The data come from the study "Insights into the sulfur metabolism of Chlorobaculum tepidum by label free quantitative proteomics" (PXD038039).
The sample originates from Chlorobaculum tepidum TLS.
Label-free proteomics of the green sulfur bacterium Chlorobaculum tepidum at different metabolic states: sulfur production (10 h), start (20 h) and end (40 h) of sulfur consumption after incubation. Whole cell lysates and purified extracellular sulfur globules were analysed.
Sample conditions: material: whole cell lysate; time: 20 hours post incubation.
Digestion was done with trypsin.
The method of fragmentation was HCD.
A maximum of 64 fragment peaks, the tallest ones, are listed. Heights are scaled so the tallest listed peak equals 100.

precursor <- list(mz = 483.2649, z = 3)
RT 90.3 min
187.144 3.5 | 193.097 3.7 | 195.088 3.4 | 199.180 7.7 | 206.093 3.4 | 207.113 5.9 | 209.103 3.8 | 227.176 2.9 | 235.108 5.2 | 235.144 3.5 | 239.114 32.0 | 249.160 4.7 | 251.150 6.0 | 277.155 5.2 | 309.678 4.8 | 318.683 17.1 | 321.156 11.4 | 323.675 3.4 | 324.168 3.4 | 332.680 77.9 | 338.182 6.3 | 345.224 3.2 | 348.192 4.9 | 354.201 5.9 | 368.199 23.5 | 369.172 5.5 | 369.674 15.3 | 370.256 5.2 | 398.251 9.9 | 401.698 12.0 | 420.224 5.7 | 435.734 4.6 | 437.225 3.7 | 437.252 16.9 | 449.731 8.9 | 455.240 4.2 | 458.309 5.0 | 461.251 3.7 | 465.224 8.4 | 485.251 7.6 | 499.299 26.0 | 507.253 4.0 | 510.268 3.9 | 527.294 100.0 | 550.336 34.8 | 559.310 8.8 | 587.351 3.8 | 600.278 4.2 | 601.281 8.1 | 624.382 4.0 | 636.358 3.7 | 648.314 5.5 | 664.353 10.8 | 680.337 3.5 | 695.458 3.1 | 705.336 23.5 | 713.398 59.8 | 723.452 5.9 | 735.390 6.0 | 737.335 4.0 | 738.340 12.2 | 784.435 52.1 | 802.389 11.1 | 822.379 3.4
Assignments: 338.182 y2 +YR, 437.252 y3 +V, 550.336 y4 +I, 713.398 y5 +Y, 784.435 y6 +A, 461.251 y7^2 +H, 398.251 b4, 527.294 b5 +E, 664.353 b6 +H, 332.680 b6^2, 735.390 b7 +A, 368.199 b7^2, 449.731 b8^2 +Y, 321.156 y2-NH3, 420.224 y3-NH3, 510.268 b5-NH3, 323.675 b6-H2O^2, 324.168 b6-NH3^2, 370.256 a4, 499.299 a5, 636.358 a6, 207.113 internal-AY-CO, 209.103 internal-HA, 235.108 internal-AY, 249.160 internal-YI-CO, 277.155 internal-YI, 348.192 internal-AYI, 485.251 internal-HAYI
Putative peptide: RLGAEHAYIVYR [0.99]
Calculated monoisotopic mass: 1446.7732 Da
Error: -0.2 ppm
Matched intensity: 66%
Bond coverage: 7 of 11
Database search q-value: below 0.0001
Protein's organism: Chlorobaculum tepidum
Neutral mass: 1446.773 Da
Stretches of unproven order: R1-A4, Y11-R12